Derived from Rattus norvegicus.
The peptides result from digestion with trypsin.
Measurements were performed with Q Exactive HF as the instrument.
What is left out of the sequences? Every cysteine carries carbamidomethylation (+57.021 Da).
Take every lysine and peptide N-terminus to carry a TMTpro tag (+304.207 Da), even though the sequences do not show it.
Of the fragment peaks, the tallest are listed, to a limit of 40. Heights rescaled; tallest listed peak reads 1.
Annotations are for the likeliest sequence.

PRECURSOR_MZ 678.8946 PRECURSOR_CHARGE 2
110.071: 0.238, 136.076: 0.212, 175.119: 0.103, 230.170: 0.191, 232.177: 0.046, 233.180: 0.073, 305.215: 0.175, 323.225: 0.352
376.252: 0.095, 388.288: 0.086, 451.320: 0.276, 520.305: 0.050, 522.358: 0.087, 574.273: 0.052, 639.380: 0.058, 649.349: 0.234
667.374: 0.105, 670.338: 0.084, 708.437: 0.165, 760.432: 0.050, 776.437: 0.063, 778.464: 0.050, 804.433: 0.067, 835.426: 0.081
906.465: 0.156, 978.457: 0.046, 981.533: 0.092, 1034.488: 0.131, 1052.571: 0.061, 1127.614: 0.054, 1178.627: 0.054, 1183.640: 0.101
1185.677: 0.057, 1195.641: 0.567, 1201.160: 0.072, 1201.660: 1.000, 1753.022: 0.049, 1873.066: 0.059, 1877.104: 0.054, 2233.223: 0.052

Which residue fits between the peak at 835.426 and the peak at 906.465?
Observed 71.039, residue mass 71.037, matched to alanine (A).

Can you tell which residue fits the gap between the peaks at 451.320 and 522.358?
Difference 71.038, in line with alanine (A) (residue mass 71.037).

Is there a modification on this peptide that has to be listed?
No, there is none to report.

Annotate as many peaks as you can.
451.320 y1 +K, 522.358 y2 +A, 708.437 y3 +W, 981.533 y6 +TGD, 376.252 b1 +A, 649.349 b4 +TGD, 835.426 b5 +W, 906.465 b6 +A, 305.215 intact tag

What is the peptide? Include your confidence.
ATGDWAK [probable, 95%]

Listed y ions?
y1, y2, y3 and y6.